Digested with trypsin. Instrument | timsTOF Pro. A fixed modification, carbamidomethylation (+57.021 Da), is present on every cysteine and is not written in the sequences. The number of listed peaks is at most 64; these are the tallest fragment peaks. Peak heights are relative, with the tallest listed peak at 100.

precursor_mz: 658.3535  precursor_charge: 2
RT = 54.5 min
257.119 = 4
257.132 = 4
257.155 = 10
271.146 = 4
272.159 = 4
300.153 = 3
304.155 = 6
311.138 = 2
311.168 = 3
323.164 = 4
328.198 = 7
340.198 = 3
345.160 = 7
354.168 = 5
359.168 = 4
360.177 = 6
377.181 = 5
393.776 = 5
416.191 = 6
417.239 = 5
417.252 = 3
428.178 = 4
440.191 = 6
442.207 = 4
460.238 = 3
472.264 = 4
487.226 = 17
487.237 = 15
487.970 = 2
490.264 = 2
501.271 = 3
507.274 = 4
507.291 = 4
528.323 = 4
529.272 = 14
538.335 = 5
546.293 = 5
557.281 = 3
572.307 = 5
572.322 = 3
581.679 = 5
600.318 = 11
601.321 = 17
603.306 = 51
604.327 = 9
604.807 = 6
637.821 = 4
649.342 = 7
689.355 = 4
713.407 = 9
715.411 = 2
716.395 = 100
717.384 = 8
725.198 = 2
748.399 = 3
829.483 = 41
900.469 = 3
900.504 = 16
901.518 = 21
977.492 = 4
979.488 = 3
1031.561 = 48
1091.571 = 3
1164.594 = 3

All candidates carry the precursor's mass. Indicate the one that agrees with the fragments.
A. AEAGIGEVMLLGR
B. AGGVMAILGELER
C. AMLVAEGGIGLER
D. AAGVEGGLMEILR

Pick B, AGGVMAILGELER.

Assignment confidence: 0.99
Peak labels:
internal-LGE	300.153
internal-GGVM	345.160
b5	416.191
y3	417.239
b6	487.237
y9-H2O^2+	507.274
y4-NH3	529.272
y4	546.293
a7	572.322
b7	600.318
y5	603.306
parent-H2O^2+	649.342
b8	713.407
y6	716.395
y7	829.483
y8	900.504
y9	1031.561